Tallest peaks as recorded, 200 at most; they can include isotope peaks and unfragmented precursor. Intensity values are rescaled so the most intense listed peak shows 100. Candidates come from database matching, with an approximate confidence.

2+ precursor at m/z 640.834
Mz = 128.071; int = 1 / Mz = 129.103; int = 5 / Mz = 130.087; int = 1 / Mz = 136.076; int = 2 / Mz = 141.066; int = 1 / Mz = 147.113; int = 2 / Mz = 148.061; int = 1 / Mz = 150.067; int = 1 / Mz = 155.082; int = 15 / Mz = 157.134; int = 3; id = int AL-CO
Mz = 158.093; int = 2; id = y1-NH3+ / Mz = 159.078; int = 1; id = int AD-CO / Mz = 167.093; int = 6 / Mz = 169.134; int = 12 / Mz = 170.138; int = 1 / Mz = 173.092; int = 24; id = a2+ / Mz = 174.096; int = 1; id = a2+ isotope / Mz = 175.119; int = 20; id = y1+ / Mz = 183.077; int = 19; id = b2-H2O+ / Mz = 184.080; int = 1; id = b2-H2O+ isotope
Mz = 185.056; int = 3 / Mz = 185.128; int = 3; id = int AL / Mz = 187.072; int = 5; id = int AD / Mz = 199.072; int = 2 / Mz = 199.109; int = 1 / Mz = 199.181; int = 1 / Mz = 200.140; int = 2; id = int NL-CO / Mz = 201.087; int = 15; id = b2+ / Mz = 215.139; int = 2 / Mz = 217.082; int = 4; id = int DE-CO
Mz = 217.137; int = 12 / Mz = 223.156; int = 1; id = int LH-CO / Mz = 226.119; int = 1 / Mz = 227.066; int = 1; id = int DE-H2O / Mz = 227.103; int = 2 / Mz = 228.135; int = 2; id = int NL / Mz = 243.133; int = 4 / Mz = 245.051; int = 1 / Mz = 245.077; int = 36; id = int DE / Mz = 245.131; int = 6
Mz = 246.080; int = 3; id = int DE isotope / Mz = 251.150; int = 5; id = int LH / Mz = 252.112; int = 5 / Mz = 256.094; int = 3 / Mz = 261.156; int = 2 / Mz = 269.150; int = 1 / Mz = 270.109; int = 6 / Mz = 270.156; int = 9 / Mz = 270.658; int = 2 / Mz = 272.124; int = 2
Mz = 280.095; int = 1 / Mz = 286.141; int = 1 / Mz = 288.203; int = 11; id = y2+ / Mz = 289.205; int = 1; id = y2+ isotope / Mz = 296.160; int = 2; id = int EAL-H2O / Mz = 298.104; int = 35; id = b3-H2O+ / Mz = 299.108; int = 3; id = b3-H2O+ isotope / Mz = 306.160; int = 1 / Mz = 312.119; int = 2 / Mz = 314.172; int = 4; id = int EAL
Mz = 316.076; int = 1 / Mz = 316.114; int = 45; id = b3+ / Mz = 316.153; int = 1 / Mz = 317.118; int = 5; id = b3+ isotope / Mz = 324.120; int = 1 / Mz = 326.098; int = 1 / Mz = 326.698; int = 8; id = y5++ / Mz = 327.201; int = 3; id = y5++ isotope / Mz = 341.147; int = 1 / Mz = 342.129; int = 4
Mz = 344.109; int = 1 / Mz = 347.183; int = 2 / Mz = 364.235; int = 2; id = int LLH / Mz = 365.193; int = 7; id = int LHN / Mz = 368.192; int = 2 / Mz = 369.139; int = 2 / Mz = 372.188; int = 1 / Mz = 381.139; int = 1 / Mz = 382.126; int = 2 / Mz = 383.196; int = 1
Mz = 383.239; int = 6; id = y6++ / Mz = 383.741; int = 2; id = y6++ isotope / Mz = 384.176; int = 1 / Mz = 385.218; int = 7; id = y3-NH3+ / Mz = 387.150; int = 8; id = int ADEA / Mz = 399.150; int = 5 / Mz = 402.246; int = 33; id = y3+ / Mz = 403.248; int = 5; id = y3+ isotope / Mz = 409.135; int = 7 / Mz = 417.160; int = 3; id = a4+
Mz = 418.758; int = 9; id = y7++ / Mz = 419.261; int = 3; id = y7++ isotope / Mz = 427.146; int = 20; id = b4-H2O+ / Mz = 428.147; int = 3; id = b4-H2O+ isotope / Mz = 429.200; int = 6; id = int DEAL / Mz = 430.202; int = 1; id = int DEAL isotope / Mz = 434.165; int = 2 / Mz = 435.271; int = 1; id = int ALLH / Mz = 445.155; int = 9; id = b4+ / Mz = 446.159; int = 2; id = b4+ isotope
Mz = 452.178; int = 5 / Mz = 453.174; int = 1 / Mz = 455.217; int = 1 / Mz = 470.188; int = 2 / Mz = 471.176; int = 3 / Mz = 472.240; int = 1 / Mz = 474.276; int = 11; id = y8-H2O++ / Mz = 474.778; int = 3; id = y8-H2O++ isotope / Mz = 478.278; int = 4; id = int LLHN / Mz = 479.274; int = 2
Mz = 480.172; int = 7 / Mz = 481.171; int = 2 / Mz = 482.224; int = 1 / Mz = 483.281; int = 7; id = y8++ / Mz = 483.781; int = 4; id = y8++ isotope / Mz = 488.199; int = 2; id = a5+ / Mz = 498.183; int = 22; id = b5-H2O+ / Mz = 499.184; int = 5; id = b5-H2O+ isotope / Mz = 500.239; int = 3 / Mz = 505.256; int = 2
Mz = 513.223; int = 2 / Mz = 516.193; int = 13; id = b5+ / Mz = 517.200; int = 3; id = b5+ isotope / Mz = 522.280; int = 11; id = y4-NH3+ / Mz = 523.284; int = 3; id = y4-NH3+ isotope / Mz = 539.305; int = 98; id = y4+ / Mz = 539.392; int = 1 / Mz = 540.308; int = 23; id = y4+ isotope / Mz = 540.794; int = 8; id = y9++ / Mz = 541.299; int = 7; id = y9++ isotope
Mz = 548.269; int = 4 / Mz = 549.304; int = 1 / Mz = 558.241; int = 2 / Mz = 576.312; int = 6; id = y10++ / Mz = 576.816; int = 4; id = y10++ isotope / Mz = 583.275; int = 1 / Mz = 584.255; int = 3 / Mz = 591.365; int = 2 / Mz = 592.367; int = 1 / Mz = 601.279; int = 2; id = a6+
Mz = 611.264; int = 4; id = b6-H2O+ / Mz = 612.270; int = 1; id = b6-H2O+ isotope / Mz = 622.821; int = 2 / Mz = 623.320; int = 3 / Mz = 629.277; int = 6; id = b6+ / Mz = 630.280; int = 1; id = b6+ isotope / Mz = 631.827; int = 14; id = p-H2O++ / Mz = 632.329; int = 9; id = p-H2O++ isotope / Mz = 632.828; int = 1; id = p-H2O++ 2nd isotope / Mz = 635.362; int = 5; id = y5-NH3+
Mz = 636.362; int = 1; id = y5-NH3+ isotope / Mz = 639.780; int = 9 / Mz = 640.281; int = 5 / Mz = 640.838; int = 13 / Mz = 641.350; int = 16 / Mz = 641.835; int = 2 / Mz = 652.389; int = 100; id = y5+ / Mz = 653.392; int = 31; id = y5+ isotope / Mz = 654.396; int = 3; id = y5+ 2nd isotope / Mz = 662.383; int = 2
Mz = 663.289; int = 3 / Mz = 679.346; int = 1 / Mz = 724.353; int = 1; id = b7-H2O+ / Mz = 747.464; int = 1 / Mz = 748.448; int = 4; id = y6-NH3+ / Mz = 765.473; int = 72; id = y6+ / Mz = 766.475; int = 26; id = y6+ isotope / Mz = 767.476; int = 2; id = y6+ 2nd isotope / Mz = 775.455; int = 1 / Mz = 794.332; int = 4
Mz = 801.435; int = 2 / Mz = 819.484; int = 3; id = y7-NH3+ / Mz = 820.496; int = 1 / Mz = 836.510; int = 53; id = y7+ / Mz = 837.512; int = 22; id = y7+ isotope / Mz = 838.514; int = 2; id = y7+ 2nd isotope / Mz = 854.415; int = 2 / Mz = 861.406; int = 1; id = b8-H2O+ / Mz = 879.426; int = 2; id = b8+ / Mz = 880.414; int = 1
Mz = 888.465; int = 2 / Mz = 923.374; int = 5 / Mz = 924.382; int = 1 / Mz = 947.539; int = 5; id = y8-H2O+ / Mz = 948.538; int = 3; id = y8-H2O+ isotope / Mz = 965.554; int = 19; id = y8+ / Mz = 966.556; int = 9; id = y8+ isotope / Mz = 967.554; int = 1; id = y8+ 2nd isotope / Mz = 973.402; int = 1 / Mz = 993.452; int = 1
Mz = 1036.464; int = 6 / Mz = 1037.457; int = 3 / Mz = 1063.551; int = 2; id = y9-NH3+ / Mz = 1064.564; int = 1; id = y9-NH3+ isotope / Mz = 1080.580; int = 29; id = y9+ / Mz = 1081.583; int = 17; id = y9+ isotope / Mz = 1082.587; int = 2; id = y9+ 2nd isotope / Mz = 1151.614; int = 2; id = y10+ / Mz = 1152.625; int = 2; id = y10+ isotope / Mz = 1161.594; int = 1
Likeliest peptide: EADEALLHNLR [0.99]
Mods: none
Molecular formula: C54H89N17O19
Calculated mass: 1279.6521 Da
Explained intensity: 79%
Taxon: Homo sapiens
Observed mass: 1279.653 Da

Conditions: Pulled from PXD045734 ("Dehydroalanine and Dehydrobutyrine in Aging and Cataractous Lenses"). Species sampled: Homo sapiens. Experimental condition: material: lens fiber cells; extract: urea-insoluble fraction. Proteolysis: trypsin. MS2 spectra: HCD, acquired on Q Exactive.